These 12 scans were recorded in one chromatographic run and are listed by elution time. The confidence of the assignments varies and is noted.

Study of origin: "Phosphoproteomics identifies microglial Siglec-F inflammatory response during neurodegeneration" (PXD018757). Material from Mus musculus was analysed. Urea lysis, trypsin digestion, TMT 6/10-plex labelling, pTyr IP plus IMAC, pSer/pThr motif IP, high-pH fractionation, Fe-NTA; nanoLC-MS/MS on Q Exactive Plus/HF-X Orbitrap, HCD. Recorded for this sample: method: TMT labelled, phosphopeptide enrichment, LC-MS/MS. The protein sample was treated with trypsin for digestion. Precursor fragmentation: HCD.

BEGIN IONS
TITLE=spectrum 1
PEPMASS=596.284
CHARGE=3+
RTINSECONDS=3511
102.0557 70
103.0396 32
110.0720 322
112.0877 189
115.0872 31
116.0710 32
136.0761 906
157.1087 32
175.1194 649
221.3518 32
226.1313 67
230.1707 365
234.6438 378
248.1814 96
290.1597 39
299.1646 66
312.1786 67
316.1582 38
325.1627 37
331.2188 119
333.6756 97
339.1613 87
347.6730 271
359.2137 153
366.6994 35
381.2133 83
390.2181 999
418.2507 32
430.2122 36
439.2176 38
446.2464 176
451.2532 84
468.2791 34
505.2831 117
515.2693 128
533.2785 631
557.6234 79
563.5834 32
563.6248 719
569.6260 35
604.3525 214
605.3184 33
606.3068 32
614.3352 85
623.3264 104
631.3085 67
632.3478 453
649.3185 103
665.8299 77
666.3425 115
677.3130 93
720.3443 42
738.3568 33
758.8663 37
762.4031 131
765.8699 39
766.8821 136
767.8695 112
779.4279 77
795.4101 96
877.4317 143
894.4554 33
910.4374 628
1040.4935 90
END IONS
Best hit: (+229.16)-ESSVYDIS(+79.97)EHRR
Confidence: very high
Modified residues: a TMT 6/10/11-plex tag on the N-terminus and phosphorylation on S8
Share of listed intensity explained: 78%
Neutral mass: 1785.830 Da
Residues whose order the peaks leave open: I7-S8
Peaks accounted for: 175.1194 y1; 331.2188 y2; 468.2791 y3; 234.6438 y3^2; 299.1646 y4^2; 359.2137 b1; 446.2464 b2; 533.2785 b3; 632.3478 b4; 795.4101 b5; 910.4374 b6; 157.1087 y1-H2O; 451.2532 y3-NH3; 226.1313 y3-NH3^2; 290.1597 y4-H2O^2; 666.3425 y5-H3PO4; 333.6756 y5-H3PO4^2; 779.4279 y6-H3PO4; 390.2181 y6-H3PO4^2; 894.4554 y7-H3PO4; 665.8299 y11-H3PO4^2; 515.2693 b3-H2O; 614.3352 b4-H2O; 418.2507 a2; 505.2831 a3; 604.3525 a4; 563.6248 precursor-H3PO4^3; 102.0557 immonium E; 110.0720 immonium H; 112.0877 immonium R-NH3; 136.0761 immonium Y; 230.1707 cleaved tag

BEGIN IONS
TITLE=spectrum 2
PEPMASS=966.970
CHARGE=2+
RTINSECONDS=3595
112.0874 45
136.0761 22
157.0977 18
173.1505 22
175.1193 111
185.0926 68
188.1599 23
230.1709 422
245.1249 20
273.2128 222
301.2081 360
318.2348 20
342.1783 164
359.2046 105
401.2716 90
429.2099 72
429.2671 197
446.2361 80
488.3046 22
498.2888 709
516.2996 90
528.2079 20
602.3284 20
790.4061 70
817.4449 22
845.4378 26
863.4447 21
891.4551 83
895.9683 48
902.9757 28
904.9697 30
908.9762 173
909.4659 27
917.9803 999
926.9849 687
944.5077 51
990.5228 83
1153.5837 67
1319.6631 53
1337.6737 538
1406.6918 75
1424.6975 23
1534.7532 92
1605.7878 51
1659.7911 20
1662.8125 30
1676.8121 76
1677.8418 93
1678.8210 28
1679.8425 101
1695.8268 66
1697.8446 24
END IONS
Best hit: (+229.16)-AQS(+79.97)PSYVTSTGVSPSR
Confidence: high
Modified residues: a TMT 6/10/11-plex tag on the N-terminus and phosphorylation on S3
Share of listed intensity explained: 74%
Neutral mass: 1931.925 Da
Residues whose order the peaks leave open: P4-S5, S9-T10, G11-V12, P14-S15
Peaks accounted for: 175.1193 y1; 359.2046 y3; 446.2361 y4; 602.3284 y6; 790.4061 y8; 891.4551 y9; 990.5228 y10; 1153.5837 y11; 1337.6737 y13; 301.2081 b1; 429.2671 b2; 245.1249 y2-NH3; 342.1783 y3-NH3; 429.2099 y4-NH3; 1319.6631 y13-H2O; 1406.6918 y14-H3PO4; 1534.7532 y15-H3PO4; 498.2888 b3-H3PO4; 845.4378 b6-H3PO4; 944.5077 b7-H3PO4; 273.2128 a1; 401.2716 a2; 917.9803 precursor-H3PO4^2; 157.0977 int(GV); 185.0926 int(PS); 112.0874 immonium R-NH3; 136.0761 immonium Y; 230.1709 cleaved tag

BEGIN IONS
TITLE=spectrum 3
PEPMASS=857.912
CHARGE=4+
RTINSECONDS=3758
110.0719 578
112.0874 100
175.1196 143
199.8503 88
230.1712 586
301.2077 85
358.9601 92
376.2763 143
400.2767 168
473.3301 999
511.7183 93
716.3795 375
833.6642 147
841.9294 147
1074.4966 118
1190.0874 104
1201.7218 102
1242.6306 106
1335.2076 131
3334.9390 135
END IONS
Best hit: (+229.16)-AVSNDNEDTNGDGVHEITSRDS(+79.97)PVHPK(+229.16)
Confidence: very low
Other candidates: (+229.16)-AVSNDNEDTNGDGVHEITS(+79.97)RDSPVHPK(+229.16) - very low; (+229.16)-AVSNDNEDTNGDGVHEIT(+79.97)SRDSPVHPK(+229.16) - very low; (+229.16)-AVSNDNEDT(+79.97)NGDGVHEITSRDSPVHPK(+229.16) - very low
Same sequence; the site is what is uncertain.
Neutral mass: 3427.619 Da
Peaks accounted for (first sequence): 376.2763 y1; 473.3301 y2; 301.2077 b1; 400.2767 b2; 716.3795 b5; 1074.4966 b8; 110.0719 immonium H; 112.0874 immonium R-NH3; 230.1712 cleaved tag

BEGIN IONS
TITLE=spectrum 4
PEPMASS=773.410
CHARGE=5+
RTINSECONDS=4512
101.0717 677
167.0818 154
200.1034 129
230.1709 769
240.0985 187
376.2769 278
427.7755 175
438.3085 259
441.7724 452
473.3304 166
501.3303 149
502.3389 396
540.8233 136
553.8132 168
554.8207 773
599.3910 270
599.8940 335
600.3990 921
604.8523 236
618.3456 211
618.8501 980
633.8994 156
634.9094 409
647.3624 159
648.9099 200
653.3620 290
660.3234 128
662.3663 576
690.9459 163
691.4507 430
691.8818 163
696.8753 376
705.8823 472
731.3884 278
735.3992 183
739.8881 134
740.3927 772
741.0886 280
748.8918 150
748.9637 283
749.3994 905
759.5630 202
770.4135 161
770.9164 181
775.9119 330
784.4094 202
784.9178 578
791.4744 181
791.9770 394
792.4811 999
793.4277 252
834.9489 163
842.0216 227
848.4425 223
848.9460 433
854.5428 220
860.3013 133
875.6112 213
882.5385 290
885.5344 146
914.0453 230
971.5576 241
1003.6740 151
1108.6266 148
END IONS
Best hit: (+229.16)-ARPSQLPEQSSSAQQNGSVSDIS(+79.97)PVQAAK(+229.16)K(+229.16)
Confidence: very high
Modified residues: a TMT 6/10/11-plex tag on the N-terminus, phosphorylation on S23, a TMT 6/10/11-plex tag on K29 and a TMT 6/10/11-plex tag on K30
Share of listed intensity explained: 68%
Neutral mass: 3862.014 Da
Residues whose order the peaks leave open: A1-L6, P7-E8, Q15-S23, P24-V25, A27-K29
Peaks accounted for: 376.2769 y1; 875.6112 y4; 438.3085 y4^2; 1003.6740 y5; 502.3389 y5^2; 600.3990 y7^2; 882.5385 b6; 441.7724 b6^2; 1108.6266 b8; 554.8207 b8^2; 618.8501 b9^2; 662.3663 b10^2; 705.8823 b11^2; 749.3994 b12^2; 784.9178 b13^2; 848.9460 b14^2; 634.9094 y8-H3PO4^2; 691.4507 y9-H3PO4^2; 748.9637 y10-H3PO4^2; 792.4811 y11-H3PO4^2; 842.0216 y12-H3PO4^2; 885.5344 y13-H3PO4^2; 914.0453 y14-H3PO4^2; 653.3620 b10-H2O^2; 696.8753 b11-H2O^2; 740.3927 b12-H2O^2; 775.9119 b13-H2O^2; 854.5428 a6; 200.1034 int(AQ); 101.0717 immonium Q; 230.1709 cleaved tag

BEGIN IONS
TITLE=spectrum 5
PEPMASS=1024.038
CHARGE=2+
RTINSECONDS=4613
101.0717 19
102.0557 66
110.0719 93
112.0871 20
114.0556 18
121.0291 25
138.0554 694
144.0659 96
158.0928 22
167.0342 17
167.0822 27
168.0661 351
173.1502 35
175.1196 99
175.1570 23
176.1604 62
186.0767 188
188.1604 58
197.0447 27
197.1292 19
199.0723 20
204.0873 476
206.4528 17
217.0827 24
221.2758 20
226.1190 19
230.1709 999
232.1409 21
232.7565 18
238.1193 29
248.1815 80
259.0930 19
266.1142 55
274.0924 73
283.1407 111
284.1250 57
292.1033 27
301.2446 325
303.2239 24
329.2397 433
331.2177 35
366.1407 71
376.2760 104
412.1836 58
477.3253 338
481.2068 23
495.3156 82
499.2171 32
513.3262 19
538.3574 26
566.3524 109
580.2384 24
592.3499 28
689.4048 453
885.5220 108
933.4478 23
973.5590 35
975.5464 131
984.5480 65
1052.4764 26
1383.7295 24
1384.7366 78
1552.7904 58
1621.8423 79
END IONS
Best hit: (+229.16)-VPSAPGQES(+79.97)PVPDTK(+229.16)
Confidence: moderate
Other candidates: (+229.16)-VPS(+79.97)APGQESPVPDTK(+229.16) - very low
Same sequence; the site is what is uncertain.
Neutral mass: 2046.061 Da
Peaks accounted for (first sequence): 376.2760 y1; 477.3253 y2; 592.3499 y3; 689.4048 y4; 885.5220 y6; 329.2397 b1; 513.3262 b3; 495.3156 b3-H2O; 566.3524 b4-H2O; 301.2446 a1; 226.1190 int(APG); 283.1407 int(PGQ); 412.1836 int(PGQE); 101.0717 immonium Q; 102.0557 immonium E; 230.1709 cleaved tag

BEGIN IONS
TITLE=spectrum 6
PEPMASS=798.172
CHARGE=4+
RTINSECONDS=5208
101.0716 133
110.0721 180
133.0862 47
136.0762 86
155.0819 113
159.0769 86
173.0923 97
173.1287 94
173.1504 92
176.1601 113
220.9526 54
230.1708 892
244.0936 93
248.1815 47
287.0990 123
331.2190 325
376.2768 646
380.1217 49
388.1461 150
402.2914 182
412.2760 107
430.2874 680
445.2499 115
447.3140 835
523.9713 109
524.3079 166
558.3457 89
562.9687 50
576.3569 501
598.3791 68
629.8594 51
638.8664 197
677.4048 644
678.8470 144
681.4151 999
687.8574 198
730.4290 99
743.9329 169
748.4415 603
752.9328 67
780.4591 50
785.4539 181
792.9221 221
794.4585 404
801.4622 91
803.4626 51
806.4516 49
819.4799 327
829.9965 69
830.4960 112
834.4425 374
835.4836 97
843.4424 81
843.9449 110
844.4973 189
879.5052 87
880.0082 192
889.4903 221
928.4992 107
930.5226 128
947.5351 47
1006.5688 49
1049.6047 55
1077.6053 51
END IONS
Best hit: (+229.16)-TVPAT(+79.97)PPRTGSPLTVATGNDQAATEAK(+229.16)
Confidence: high
Other candidates: (+229.16)-TVPATPPRTGS(+79.97)PLTVATGNDQAATEAK(+229.16) - very low
Same sequence; the site is what is uncertain.
Modified residues: a TMT 6/10/11-plex tag on the N-terminus, phosphorylation on T5 and a TMT 6/10/11-plex tag on K27
Share of listed intensity explained: 78%
Neutral mass: 3188.659 Da
Residues whose order the peaks leave open: P3-A4, T5-S11, P12-L13, V15-A16, T17-D20
Peaks accounted for (first sequence): 376.2768 y1; 447.3140 y2; 576.3569 y3; 677.4048 y4; 748.4415 y5; 819.4799 y6; 947.5351 y7; 331.2190 b1; 430.2874 b2; 598.3791 b4; 687.8574 b11^2; 792.9221 b13^2; 843.4424 b14^2; 928.4992 b16^2; 558.3457 y3-H2O; 730.4290 y5-H2O; 801.4622 y6-H2O; 412.2760 b2-H2O; 681.4151 b5-H3PO4; 638.8664 b11-H3PO4^2; 678.8470 b11-H2O^2; 743.9329 b13-H3PO4^2; 794.4585 b14-H3PO4^2; 834.4425 b14-H2O^2; 879.5052 b16-H3PO4^2; 402.2914 a2; 155.0819 int(AT-H2O); 159.0769 int(TG); 173.0923 int(AT); 244.0936 int(DQ); 287.0990 int(GND); 388.1461 int(TGND); 101.0716 immonium Q; 230.1708 cleaved tag; 843.9449 b14^2 13C

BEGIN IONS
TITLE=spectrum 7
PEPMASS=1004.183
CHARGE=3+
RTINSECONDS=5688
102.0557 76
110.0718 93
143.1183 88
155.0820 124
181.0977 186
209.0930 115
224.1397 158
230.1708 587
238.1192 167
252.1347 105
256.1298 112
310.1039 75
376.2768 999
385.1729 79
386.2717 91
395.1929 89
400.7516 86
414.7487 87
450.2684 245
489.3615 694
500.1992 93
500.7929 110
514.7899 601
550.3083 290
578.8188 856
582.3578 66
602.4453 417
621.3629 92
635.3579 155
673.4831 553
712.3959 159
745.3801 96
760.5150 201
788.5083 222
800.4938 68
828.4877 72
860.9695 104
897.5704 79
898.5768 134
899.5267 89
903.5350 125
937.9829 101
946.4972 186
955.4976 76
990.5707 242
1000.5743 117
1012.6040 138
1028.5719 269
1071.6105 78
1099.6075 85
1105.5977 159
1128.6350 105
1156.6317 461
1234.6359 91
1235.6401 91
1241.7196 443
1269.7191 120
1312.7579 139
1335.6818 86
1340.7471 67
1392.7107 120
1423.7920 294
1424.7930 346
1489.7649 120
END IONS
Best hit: (+229.16)-RAAAASAAEAGIAT(+79.97)PGTEDSDDALLK(+229.16)
Confidence: very high
Modified residues: a TMT 6/10/11-plex tag on the N-terminus, phosphorylation on T14 and a TMT 6/10/11-plex tag on K26
Share of listed intensity explained: 83%
Neutral mass: 3009.527 Da
Residues whose order the peaks leave open: A2-A7
Peaks accounted for: 376.2768 y1; 489.3615 y2; 602.4453 y3; 673.4831 y4; 788.5083 y5; 903.5350 y6; 990.5707 y7; 1105.5977 y8; 1234.6359 y9; 1335.6818 y10; 1392.7107 y11; 1489.7649 y12; 745.3801 y12^2; 386.2717 b1; 828.4877 b7; 414.7487 b7^2; 899.5267 b8; 450.2684 b8^2; 1028.5719 b9; 514.7899 b9^2; 1099.6075 b10; 550.3083 b10^2; 1156.6317 b11; 578.8188 b11^2; 1269.7191 b12; 635.3579 b12^2; 1340.7471 b13; 582.3578 b4-NH3; 1423.7920 b14-H3PO4; 712.3959 b14-H3PO4^2; 800.4938 a7; 1000.5743 a9; 1071.6105 a10; 1128.6350 a11; 1241.7196 a12; 1312.7579 a13; 155.0820 int(PG); 238.1192 int(PGT-H2O); 256.1298 int(PGT); 385.1729 int(PGTE); 500.1992 int(PGTED); 102.0557 immonium E; 230.1708 cleaved tag; 1235.6401 y9 13C; 1424.7930 b14-H3PO4 13C

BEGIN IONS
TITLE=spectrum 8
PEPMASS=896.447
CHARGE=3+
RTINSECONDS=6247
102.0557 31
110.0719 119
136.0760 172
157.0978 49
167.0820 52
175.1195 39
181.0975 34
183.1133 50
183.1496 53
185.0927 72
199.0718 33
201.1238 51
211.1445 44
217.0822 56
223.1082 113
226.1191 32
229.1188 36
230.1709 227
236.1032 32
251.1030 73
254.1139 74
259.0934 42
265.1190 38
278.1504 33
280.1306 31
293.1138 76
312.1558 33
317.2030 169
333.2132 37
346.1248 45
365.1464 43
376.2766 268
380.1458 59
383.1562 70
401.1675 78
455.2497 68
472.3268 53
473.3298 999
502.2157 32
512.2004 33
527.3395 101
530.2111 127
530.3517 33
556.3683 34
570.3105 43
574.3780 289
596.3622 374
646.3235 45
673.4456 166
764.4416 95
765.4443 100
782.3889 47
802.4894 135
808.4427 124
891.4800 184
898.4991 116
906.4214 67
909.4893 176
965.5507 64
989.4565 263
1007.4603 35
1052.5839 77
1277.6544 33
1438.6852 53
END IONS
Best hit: (+229.16)-SPLS(+79.97)PDTPSSEEVSYEVTPK(+229.16)
Confidence: high
Modified residues: a TMT 6/10/11-plex tag on the N-terminus, phosphorylation on S4 and a TMT 6/10/11-plex tag on K20
Share of listed intensity explained: 77%
Neutral mass: 2686.319 Da
Residues whose order the peaks leave open: P2-L3, S4-D6, P8-V13
Peaks accounted for: 376.2766 y1; 473.3298 y2; 574.3780 y3; 673.4456 y4; 802.4894 y5; 965.5507 y6; 1052.5839 y7; 317.2030 b1; 527.3395 b3; 906.4214 b6; 1007.4603 b7; 556.3683 y3-H2O; 596.3622 b4-H3PO4; 808.4427 b6-H3PO4; 909.4893 b7-H3PO4; 989.4565 b7-H2O; 1438.6852 b12-H3PO4; 157.0978 int(PS-CO); 167.0820 int(PS-H2O); 183.1133 int(VT-H2O); 183.1496 int(PL-CO); 185.0927 int(PS); 199.0718 int(DT-H2O); 201.1238 int(VT); 211.1445 int(PL); 217.0822 int(DT); 223.1082 int(SY-CO); 229.1188 int(EV); 251.1030 int(SY); 259.0934 int(EE); 265.1190 int(YE-CO); 293.1138 int(YE); 346.1248 int(SEE); 380.1458 int(SYE); 401.1675 int(DTPS); 530.2111 int(PSSEE); 102.0557 immonium E; 136.0760 immonium Y; 230.1709 cleaved tag

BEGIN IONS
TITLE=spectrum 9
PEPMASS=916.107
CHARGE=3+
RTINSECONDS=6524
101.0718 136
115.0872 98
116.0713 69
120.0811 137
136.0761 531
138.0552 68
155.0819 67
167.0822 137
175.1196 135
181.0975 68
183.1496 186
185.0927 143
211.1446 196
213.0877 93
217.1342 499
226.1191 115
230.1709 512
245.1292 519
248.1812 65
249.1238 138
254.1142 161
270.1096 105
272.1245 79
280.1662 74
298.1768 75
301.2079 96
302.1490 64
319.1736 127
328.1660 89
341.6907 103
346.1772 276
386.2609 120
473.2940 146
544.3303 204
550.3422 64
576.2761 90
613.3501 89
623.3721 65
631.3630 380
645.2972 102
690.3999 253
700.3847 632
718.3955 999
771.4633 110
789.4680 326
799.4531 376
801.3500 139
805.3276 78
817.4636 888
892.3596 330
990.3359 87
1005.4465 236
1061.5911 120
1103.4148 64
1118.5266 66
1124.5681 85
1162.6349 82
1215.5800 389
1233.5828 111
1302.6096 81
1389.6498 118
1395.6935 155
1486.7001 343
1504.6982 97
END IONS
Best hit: (+229.16)-GVSASSVPFTPSSPLLSC(+57.02)S(+79.97)QEGSR
Confidence: very high
Modified residues: a TMT 6/10/11-plex tag on the N-terminus, carbamidomethylation on C18 and phosphorylation on S19
Share of listed intensity explained: 82%
Neutral mass: 2745.299 Da
Residues whose order the peaks leave open: G1-V2, P8-F9, P11-L15, S17-S19, Q20-E21, G22-S23
Peaks accounted for: 175.1196 y1; 319.1736 y3; 576.2761 y5; 990.3359 y8; 1103.4148 y9; 386.2609 b2; 473.2940 b3; 544.3303 b4; 631.3630 b5; 718.3955 b6; 817.4636 b7; 1061.5911 b9; 1162.6349 b10; 302.1490 y3-NH3; 645.2972 y6-H3PO4; 805.3276 y7-H3PO4; 892.3596 y8-H3PO4; 1005.4465 y9-H3PO4; 1118.5266 y10-H3PO4; 1215.5800 y11-H3PO4; 1302.6096 y12-H3PO4; 1389.6498 y13-H3PO4; 1486.7001 y14-H3PO4; 613.3501 b5-H2O; 700.3847 b6-H2O; 799.4531 b7-H2O; 690.3999 a6; 789.4680 a7; 167.0822 int(PS-H2O); 183.1496 int(PL-CO); 185.0927 int(PS); 211.1446 int(PL); 217.1342 int(PF-CO); 245.1292 int(PF); 249.1238 int(FT); 254.1142 int(PSS-H2O); 272.1245 int(PSS); 280.1662 int(SPL-H2O); 298.1768 int(SPL); 328.1660 int(PFT-H2O); 346.1772 int(PFT); 101.0718 immonium Q; 120.0811 immonium F; 230.1709 cleaved tag

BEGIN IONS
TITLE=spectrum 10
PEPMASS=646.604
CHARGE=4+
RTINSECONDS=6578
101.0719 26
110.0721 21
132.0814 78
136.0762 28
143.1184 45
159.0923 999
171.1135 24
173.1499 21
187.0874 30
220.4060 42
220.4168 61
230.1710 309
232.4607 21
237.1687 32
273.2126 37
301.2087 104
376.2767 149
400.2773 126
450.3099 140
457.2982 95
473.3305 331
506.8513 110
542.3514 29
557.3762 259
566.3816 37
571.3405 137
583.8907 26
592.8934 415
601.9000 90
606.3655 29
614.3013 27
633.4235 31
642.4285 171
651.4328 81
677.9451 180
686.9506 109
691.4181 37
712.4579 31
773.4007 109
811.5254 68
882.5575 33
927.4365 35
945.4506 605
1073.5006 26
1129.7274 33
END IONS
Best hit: (+229.16)-AVGNSDGDWAVATLK(+229.16)S(+79.97)PK(+229.16)
Confidence: very high
Modified residues: a TMT 6/10/11-plex tag on the N-terminus, a TMT 6/10/11-plex tag on K15, phosphorylation on S16 and a TMT 6/10/11-plex tag on K18
Share of listed intensity explained: 83%
Neutral mass: 2582.387 Da
Residues whose order the peaks leave open: S5-D6, G7-D8, W9-A10, V11-A12, T13-S16
Peaks accounted for: 376.2767 y1; 473.3305 y2; 237.1687 y2^2; 606.3655 y6^2; 691.4181 y8^2; 301.2087 b1; 400.2773 b2; 457.2982 b3; 571.3405 b4; 773.4007 b6; 945.4506 b8; 542.3514 y3-H3PO4; 450.3099 y4-H3PO4^2; 506.8513 y5-H3PO4^2; 557.3762 y6-H3PO4^2; 592.8934 y7-H3PO4^2; 642.4285 y8-H3PO4^2; 677.9451 y9-H3PO4^2; 927.4365 b8-H2O; 273.2126 a1; 143.1184 int(AV-CO); 171.1135 int(AV); 159.0923 immonium W; 230.1710 cleaved tag

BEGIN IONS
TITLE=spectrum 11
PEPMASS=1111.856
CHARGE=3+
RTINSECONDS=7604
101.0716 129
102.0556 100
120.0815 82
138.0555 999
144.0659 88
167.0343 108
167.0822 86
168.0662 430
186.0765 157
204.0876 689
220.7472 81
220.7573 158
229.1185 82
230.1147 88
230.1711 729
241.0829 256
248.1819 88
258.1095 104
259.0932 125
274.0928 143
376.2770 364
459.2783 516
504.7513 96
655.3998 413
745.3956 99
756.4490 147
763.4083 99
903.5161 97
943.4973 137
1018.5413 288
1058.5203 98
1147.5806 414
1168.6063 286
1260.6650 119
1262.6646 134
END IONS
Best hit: (+229.16)-TQPVTFDEIQEVEEEGVS(+79.97)PM(+15.99)EEEK(+229.16)
Confidence: high
Modified residues: a TMT 6/10/11-plex tag on the N-terminus, phosphorylation on S18, oxidation on M20 and a TMT 6/10/11-plex tag on K24
Share of listed intensity explained: 47%
Neutral mass: 3332.546 Da
Residues whose order the peaks leave open: T1-Q2, P3-V4, Q10-M20
Peaks accounted for: 376.2770 y1; 763.4083 y4; 459.2783 b2; 655.3998 b4; 756.4490 b5; 903.5161 b6; 1018.5413 b7; 1147.5806 b8; 1260.6650 b9; 745.3956 y4-H2O; 943.4973 y6-CH4SO; 101.0716 immonium Q; 102.0556 immonium E; 120.0815 immonium F; 230.1711 cleaved tag

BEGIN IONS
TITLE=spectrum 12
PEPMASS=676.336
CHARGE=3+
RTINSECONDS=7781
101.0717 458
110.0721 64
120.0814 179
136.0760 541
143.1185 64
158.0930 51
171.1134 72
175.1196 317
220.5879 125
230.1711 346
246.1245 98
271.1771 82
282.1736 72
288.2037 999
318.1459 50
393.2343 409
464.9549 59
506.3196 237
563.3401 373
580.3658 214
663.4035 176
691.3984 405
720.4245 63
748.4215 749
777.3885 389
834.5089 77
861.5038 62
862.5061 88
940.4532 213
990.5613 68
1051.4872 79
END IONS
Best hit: (+229.16)-YLGQGLQYGS(+79.97)FTDLR
Confidence: low
Other candidates: (+229.16)-YLGQGLQYGSFT(+79.97)DLR - low
Same sequence; the site is what is uncertain.
Neutral mass: 2025.986 Da
Peaks accounted for (first sequence): 175.1196 y1; 288.2037 y2; 393.2343 b1; 506.3196 b2; 563.3401 b3; 691.3984 b4; 748.4215 b5; 861.5038 b6; 158.0930 y1-NH3; 271.1771 y2-NH3; 777.3885 y7-H3PO4; 940.4532 y8-H3PO4; 663.4035 a4; 720.4245 a5; 143.1185 int(LG-CO); 171.1134 int(LG); 101.0717 immonium Q; 120.0814 immonium F; 136.0760 immonium Y; 230.1711 cleaved tag